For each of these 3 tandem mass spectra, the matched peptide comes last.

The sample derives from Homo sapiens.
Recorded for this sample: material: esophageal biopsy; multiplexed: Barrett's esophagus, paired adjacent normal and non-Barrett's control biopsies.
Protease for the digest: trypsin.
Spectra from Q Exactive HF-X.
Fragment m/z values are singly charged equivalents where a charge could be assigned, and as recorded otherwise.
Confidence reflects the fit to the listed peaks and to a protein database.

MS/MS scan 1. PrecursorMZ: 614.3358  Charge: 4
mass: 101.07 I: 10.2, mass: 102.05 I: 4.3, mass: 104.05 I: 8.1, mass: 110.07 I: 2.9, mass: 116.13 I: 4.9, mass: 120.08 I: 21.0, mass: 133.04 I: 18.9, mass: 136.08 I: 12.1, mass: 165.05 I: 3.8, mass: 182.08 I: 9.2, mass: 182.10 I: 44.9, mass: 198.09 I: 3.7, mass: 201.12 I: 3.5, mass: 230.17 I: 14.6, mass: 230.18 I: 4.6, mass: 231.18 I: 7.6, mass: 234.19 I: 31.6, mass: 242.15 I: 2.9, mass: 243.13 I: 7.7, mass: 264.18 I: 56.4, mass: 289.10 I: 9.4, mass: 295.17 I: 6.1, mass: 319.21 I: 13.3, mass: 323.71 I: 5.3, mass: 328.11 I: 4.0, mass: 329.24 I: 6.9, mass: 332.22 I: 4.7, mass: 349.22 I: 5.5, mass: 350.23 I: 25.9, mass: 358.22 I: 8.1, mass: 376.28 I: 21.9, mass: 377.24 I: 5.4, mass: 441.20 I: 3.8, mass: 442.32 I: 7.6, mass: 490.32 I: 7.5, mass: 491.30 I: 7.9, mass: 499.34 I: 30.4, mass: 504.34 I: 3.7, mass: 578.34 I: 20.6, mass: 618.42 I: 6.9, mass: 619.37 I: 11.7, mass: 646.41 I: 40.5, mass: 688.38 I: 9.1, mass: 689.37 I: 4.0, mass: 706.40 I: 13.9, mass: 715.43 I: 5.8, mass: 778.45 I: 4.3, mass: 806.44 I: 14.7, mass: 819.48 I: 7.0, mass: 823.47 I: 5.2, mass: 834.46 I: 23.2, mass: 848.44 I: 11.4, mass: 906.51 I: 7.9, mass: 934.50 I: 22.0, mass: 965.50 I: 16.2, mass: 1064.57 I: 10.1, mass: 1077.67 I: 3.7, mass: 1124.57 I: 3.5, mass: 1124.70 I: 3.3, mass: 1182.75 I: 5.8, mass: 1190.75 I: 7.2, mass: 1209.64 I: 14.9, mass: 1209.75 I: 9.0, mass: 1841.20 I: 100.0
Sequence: [+229.1629]-FLESQMVIEESILQSDK[+229.1629], probability 0.99
Source protein: Guanylate-binding protein 6 (GBP6, Q6ZN66)
Location: 463-479
Measured neutral mass: 2453.314 Da
Order not shown by the fragments: I8-I12, L13-Q14
Peak identities:
mass: 101.07 I: 10.2 assignment: imm Q, mass: 102.05 I: 4.3 assignment: imm E, mass: 104.05 I: 8.1 assignment: imm M, mass: 110.07 I: 2.9 assignment: ?, mass: 116.13 I: 4.9 assignment: ?, mass: 120.08 I: 21.0 assignment: imm F, mass: 133.04 I: 18.9 assignment: ?, mass: 136.08 I: 12.1 assignment: ?, mass: 165.05 I: 3.8 assignment: ?, mass: 182.08 I: 9.2 assignment: ?, mass: 182.10 I: 44.9 assignment: ?, mass: 198.09 I: 3.7 assignment: ?, mass: 201.12 I: 3.5 assignment: ?, mass: 230.17 I: 14.6 assignment: whole tag, mass: 230.18 I: 4.6 assignment: ?, mass: 231.18 I: 7.6 assignment: ?, mass: 234.19 I: 31.6 assignment: ?, mass: 242.15 I: 2.9 assignment: ?, mass: 243.13 I: 7.7 assignment: ?, mass: 264.18 I: 56.4 assignment: ?, mass: 289.10 I: 9.4 assignment: ?, mass: 295.17 I: 6.1 assignment: ?, mass: 319.21 I: 13.3 assignment: ?, mass: 323.71 I: 5.3 assignment: ?, mass: 328.11 I: 4.0 assignment: ?, mass: 329.24 I: 6.9 assignment: ?, mass: 332.22 I: 4.7 assignment: ?, mass: 349.22 I: 5.5 assignment: ?, mass: 350.23 I: 25.9 assignment: ?, mass: 358.22 I: 8.1 assignment: ?, mass: 376.28 I: 21.9 assignment: y1, mass: 377.24 I: 5.4 assignment: b1, mass: 441.20 I: 3.8 assignment: ?, mass: 442.32 I: 7.6 assignment: ?, mass: 490.32 I: 7.5 assignment: b2, mass: 491.30 I: 7.9 assignment: y2, mass: 499.34 I: 30.4 assignment: ?, mass: 504.34 I: 3.7 assignment: ?, mass: 578.34 I: 20.6 assignment: y3, mass: 618.42 I: 6.9 assignment: ?, mass: 619.37 I: 11.7 assignment: b3, mass: 646.41 I: 40.5 assignment: ?, mass: 688.38 I: 9.1 assignment: b4-H2O, mass: 689.37 I: 4.0 assignment: y4-NH3, mass: 706.40 I: 13.9 assignment: b4, mass: 715.43 I: 5.8 assignment: ?, mass: 778.45 I: 4.3 assignment: ?, mass: 806.44 I: 14.7 assignment: ?, mass: 819.48 I: 7.0 assignment: y5, mass: 823.47 I: 5.2 assignment: ?, mass: 834.46 I: 23.2 assignment: b5, mass: 848.44 I: 11.4 assignment: ?, mass: 906.51 I: 7.9 assignment: ?, mass: 934.50 I: 22.0 assignment: ?, mass: 965.50 I: 16.2 assignment: b6, mass: 1064.57 I: 10.1 assignment: b7, mass: 1077.67 I: 3.7 assignment: ?, mass: 1124.57 I: 3.5 assignment: ?, mass: 1124.70 I: 3.3 assignment: ?, mass: 1182.75 I: 5.8 assignment: ?, mass: 1190.75 I: 7.2 assignment: ?, mass: 1209.64 I: 14.9 assignment: ?, mass: 1209.75 I: 9.0 assignment: ?, mass: 1841.20 I: 100.0 assignment: ?

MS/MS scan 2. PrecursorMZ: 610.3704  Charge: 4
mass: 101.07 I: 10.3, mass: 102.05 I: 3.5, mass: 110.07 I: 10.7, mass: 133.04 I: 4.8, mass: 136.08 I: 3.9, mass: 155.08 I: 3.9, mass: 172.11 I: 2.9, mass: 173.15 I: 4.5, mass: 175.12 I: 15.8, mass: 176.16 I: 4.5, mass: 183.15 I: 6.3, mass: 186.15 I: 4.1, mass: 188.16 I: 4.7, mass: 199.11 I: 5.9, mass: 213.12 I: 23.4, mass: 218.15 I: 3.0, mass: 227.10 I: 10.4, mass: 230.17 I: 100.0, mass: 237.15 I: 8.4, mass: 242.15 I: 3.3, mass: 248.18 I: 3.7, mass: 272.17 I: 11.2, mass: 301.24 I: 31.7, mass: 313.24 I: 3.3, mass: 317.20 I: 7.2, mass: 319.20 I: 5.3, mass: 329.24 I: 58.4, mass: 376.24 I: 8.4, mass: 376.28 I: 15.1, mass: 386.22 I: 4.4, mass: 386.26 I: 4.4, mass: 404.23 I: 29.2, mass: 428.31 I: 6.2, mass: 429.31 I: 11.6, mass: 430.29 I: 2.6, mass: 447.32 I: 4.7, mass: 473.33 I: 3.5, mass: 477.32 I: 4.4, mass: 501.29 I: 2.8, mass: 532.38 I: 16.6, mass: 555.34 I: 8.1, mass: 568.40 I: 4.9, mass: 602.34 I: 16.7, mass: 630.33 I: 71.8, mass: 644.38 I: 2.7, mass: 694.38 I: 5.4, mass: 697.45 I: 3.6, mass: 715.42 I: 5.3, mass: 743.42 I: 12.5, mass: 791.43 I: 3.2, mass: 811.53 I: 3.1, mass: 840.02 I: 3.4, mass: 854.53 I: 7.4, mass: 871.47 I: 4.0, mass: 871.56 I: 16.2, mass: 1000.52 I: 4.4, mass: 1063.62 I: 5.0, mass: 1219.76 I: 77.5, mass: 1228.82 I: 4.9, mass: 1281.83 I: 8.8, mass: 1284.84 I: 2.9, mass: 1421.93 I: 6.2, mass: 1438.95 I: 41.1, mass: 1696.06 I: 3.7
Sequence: [+229.1629]-SSPEIQEPIK[+229.1629]PLEK[+229.1629]R, probability 0.99
Source protein: RAB11-binding protein RELCH (RELCH, Q9P260)
Location: 243-257
Measured neutral mass: 2437.452 Da
Order not shown by the fragments: P8-I9, P11-E13
Peak identities:
mass: 101.07 I: 10.3 assignment: imm Q, mass: 102.05 I: 3.5 assignment: imm E, mass: 110.07 I: 10.7 assignment: ?, mass: 133.04 I: 4.8 assignment: ?, mass: 136.08 I: 3.9 assignment: ?, mass: 155.08 I: 3.9 assignment: ?, mass: 172.11 I: 2.9 assignment: ?, mass: 173.15 I: 4.5 assignment: ?, mass: 175.12 I: 15.8 assignment: y1, mass: 176.16 I: 4.5 assignment: ?, mass: 183.15 I: 6.3 assignment: ?, mass: 186.15 I: 4.1 assignment: ?, mass: 188.16 I: 4.7 assignment: ?, mass: 199.11 I: 5.9 assignment: ?, mass: 213.12 I: 23.4 assignment: ?, mass: 218.15 I: 3.0 assignment: ?, mass: 227.10 I: 10.4 assignment: ?, mass: 230.17 I: 100.0 assignment: whole tag, mass: 237.15 I: 8.4 assignment: ?, mass: 242.15 I: 3.3 assignment: ?, mass: 248.18 I: 3.7 assignment: ?, mass: 272.17 I: 11.2 assignment: ?, mass: 301.24 I: 31.7 assignment: ?, mass: 313.24 I: 3.3 assignment: ?, mass: 317.20 I: 7.2 assignment: b1, mass: 319.20 I: 5.3 assignment: ?, mass: 329.24 I: 58.4 assignment: ?, mass: 376.24 I: 8.4 assignment: a2, mass: 376.28 I: 15.1 assignment: ?, mass: 386.22 I: 4.4 assignment: b2-H2O, mass: 386.26 I: 4.4 assignment: ?, mass: 404.23 I: 29.2 assignment: b2, mass: 428.31 I: 6.2 assignment: ?, mass: 429.31 I: 11.6 assignment: ?, mass: 430.29 I: 2.6 assignment: ?, mass: 447.32 I: 4.7 assignment: ?, mass: 473.33 I: 3.5 assignment: ?, mass: 477.32 I: 4.4 assignment: ?, mass: 501.29 I: 2.8 assignment: b3, mass: 532.38 I: 16.6 assignment: y2, mass: 555.34 I: 8.1 assignment: ?, mass: 568.40 I: 4.9 assignment: internal PIK[+229.1629], mass: 602.34 I: 16.7 assignment: a4, mass: 630.33 I: 71.8 assignment: b4, mass: 644.38 I: 2.7 assignment: ?, mass: 694.38 I: 5.4 assignment: ?, mass: 697.45 I: 3.6 assignment: internal EPIK[+229.1629], mass: 715.42 I: 5.3 assignment: a5, mass: 743.42 I: 12.5 assignment: b5, mass: 791.43 I: 3.2 assignment: ?, mass: 811.53 I: 3.1 assignment: ?, mass: 840.02 I: 3.4 assignment: y10-NH3++, mass: 854.53 I: 7.4 assignment: y5-NH3, mass: 871.47 I: 4.0 assignment: b6, mass: 871.56 I: 16.2 assignment: y5, mass: 1000.52 I: 4.4 assignment: b7, mass: 1063.62 I: 5.0 assignment: ?, mass: 1219.76 I: 77.5 assignment: ?, mass: 1228.82 I: 4.9 assignment: y6, mass: 1281.83 I: 8.8 assignment: ?, mass: 1284.84 I: 2.9 assignment: ?, mass: 1421.93 I: 6.2 assignment: y8-NH3, mass: 1438.95 I: 41.1 assignment: y8, mass: 1696.06 I: 3.7 assignment: y10

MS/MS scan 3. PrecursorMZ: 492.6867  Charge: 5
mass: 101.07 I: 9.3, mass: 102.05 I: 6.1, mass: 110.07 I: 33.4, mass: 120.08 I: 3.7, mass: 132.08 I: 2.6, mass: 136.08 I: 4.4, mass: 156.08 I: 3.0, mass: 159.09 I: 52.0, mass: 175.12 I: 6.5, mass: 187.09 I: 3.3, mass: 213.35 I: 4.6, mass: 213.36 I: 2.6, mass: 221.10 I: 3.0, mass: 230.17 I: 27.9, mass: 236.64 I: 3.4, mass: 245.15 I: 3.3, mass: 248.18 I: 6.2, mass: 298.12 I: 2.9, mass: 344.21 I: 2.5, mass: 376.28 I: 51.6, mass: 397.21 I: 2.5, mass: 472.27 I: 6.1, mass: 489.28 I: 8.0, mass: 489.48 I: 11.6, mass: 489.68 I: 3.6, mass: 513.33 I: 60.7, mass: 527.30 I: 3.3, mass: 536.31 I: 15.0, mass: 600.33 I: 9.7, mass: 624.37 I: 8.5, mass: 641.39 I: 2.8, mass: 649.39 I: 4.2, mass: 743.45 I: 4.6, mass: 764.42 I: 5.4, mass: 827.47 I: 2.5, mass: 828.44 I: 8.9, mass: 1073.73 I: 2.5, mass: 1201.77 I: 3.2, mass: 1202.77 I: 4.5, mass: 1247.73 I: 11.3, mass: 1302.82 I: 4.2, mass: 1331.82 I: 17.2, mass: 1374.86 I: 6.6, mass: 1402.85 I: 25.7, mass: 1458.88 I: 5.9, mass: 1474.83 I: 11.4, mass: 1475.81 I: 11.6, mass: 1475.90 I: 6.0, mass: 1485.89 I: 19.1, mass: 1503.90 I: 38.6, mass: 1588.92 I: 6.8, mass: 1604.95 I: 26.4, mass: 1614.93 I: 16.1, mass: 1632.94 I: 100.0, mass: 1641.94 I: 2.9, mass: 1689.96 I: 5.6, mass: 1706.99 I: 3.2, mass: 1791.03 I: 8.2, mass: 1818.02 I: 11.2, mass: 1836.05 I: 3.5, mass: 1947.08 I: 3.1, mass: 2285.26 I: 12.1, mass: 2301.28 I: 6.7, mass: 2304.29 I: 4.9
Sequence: [+229.1629]-K[+229.1629]K[+229.1629]EEEATEWQHK[+229.1629], probability 0.99
Source protein: Radixin (RDX, P35241)
Location: 437-448
Measured neutral mass: 2458.397 Da
Order not shown by the fragments: K1-E3
Peak identities:
mass: 101.07 I: 9.3 assignment: imm Q, mass: 102.05 I: 6.1 assignment: imm E, mass: 110.07 I: 33.4 assignment: imm H, mass: 120.08 I: 3.7 assignment: ?, mass: 132.08 I: 2.6 assignment: ?, mass: 136.08 I: 4.4 assignment: ?, mass: 156.08 I: 3.0 assignment: ?, mass: 159.09 I: 52.0 assignment: imm W, mass: 175.12 I: 6.5 assignment: ?, mass: 187.09 I: 3.3 assignment: ?, mass: 213.35 I: 4.6 assignment: ?, mass: 213.36 I: 2.6 assignment: ?, mass: 221.10 I: 3.0 assignment: ?, mass: 230.17 I: 27.9 assignment: whole tag, mass: 236.64 I: 3.4 assignment: ?, mass: 245.15 I: 3.3 assignment: ?, mass: 248.18 I: 6.2 assignment: ?, mass: 298.12 I: 2.9 assignment: ?, mass: 344.21 I: 2.5 assignment: ?, mass: 376.28 I: 51.6 assignment: y1, mass: 397.21 I: 2.5 assignment: ?, mass: 472.27 I: 6.1 assignment: ?, mass: 489.28 I: 8.0 assignment: precursor-NH3^5, mass: 489.48 I: 11.6 assignment: precursor-NH3^5 isotope, mass: 489.68 I: 3.6 assignment: precursor-NH3^5 2nd isotope, mass: 513.33 I: 60.7 assignment: y2, mass: 527.30 I: 3.3 assignment: ?, mass: 536.31 I: 15.0 assignment: ?, mass: 600.33 I: 9.7 assignment: ?, mass: 624.37 I: 8.5 assignment: y3-NH3, mass: 641.39 I: 2.8 assignment: y3, mass: 649.39 I: 4.2 assignment: ?, mass: 743.45 I: 4.6 assignment: b7-H2O++, mass: 764.42 I: 5.4 assignment: ?, mass: 827.47 I: 2.5 assignment: y4, mass: 828.44 I: 8.9 assignment: ?, mass: 1073.73 I: 2.5 assignment: b3, mass: 1201.77 I: 3.2 assignment: ?, mass: 1202.77 I: 4.5 assignment: b4, mass: 1247.73 I: 11.3 assignment: ?, mass: 1302.82 I: 4.2 assignment: ?, mass: 1331.82 I: 17.2 assignment: b5, mass: 1374.86 I: 6.6 assignment: a6, mass: 1402.85 I: 25.7 assignment: b6, mass: 1458.88 I: 5.9 assignment: ?, mass: 1474.83 I: 11.4 assignment: ?, mass: 1475.81 I: 11.6 assignment: ?, mass: 1475.90 I: 6.0 assignment: a7, mass: 1485.89 I: 19.1 assignment: b7-H2O, mass: 1503.90 I: 38.6 assignment: b7, mass: 1588.92 I: 6.8 assignment: ?, mass: 1604.95 I: 26.4 assignment: a8, mass: 1614.93 I: 16.1 assignment: b8-H2O, mass: 1632.94 I: 100.0 assignment: b8, mass: 1641.94 I: 2.9 assignment: ?, mass: 1689.96 I: 5.6 assignment: ?, mass: 1706.99 I: 3.2 assignment: ?, mass: 1791.03 I: 8.2 assignment: ?, mass: 1818.02 I: 11.2 assignment: ?, mass: 1836.05 I: 3.5 assignment: ?, mass: 1947.08 I: 3.1 assignment: b10, mass: 2285.26 I: 12.1 assignment: ?, mass: 2301.28 I: 6.7 assignment: ?, mass: 2304.29 I: 4.9 assignment: ?